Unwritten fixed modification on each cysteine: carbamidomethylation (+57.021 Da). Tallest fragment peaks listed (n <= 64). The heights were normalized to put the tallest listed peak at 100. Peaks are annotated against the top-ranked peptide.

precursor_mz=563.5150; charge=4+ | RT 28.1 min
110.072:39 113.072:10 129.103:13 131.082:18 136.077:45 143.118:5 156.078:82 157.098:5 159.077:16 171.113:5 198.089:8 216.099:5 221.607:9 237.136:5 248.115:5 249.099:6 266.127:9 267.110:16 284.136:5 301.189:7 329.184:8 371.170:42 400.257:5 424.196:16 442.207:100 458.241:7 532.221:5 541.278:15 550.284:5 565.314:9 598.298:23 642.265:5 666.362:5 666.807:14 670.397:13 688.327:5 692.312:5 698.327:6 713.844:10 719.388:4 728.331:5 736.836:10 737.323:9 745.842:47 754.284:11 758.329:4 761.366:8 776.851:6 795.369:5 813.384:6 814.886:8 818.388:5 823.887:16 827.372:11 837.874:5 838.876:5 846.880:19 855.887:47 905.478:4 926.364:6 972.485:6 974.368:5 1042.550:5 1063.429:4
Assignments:
immonium H: 110.072
int GV-CO: 129.103
a2: 131.082
immonium Y: 136.077
int GL-CO: 143.118
y1: 156.078
int GV: 157.098
b2: 159.077
int GL: 171.113
b3-H2O: 198.089
b3: 216.099
y4++: 221.607
int VH: 237.136
y2-H2O: 266.127
y2-NH3: 267.110
y2: 284.136
a4: 301.189
b4: 329.184
y3: 371.170
y4-H2O: 424.196
y4: 442.207
y5: 541.278
b12++: 550.284
b6: 565.314
y6: 598.298
b7: 666.362
b14++: 688.327
y20+++: 698.327
b8-H2O: 719.388
b15-H2O++: 736.836
b15++: 745.842
y7: 761.366
b16++: 827.372
b17-H2O++: 846.880
b17++: 855.887
b11: 1042.550
Plausible peptides:
* GTGLVHTAPAHGM[Oxidation]EDYGVASQH (almost certain, 99%)
Modifications: oxidation on M13 | Calculated monoisotopic mass: 2250.0124 Da | Error: +8.2 ppm | Explained intensity: 78% | Cleavages seen: 15 of 21 | Species: Homo sapiens | Measured neutral mass: 2250.031 Da | Residues the ladder does not order: G1-T2, V5-H6, A8-H11, M13-E14

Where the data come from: The sample under study is from Homo sapiens. Fragmentation was carried out by HCD.